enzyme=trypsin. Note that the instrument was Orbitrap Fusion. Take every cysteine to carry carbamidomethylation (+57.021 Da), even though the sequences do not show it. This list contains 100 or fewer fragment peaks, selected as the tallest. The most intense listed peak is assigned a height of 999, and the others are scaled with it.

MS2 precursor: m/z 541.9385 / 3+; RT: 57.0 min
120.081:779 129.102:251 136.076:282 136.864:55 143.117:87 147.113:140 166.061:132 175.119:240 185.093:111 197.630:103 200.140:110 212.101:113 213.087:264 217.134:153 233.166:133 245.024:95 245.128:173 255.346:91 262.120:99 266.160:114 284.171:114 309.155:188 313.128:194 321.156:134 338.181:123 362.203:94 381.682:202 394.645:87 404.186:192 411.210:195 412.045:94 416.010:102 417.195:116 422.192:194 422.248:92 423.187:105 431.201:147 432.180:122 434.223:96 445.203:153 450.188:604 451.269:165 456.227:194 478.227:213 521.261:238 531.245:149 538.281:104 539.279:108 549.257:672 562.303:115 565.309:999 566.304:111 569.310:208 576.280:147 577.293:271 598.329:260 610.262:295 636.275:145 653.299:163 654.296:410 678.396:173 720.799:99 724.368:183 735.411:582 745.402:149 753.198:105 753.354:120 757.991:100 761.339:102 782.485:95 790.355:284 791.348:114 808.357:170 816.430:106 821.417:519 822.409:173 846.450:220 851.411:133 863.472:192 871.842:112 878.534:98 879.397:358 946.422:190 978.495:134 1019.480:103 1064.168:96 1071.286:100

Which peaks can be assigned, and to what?
175.119 (y1 +R); 338.181 (y2 +Y); 451.269 (y3 +I); 565.309 (y4 +N); 678.396 (y5 +I); 735.411 (y6 +G); 863.472 (y7 +Q); 978.495 (y8 +D); 538.281 (y9^2+ +P); 166.061 (b1 +(fo)-H); 313.128 (b2 +F); 450.188 (b3 +H); 549.257 (b4 +V); 761.339 (b6 +PD); 445.203 (b7^2+ +Q); 946.422 (b8 +G); 321.156 (y2-NH3); 846.450 (y7-NH3); 432.180 (b3-H2O); 531.245 (b4-H2O); 422.192 (a3); 521.261 (a4); 120.081 (imm F); 136.076 (imm Y)

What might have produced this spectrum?
(fo)-HFHVPDQGINIYR
Confidence: high, 85%

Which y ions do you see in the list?
y1, y2, y3, y4, y5, y6, y7, y8 and y9.

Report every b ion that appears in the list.
b1, b2, b3, b4, b6, b7 and b8.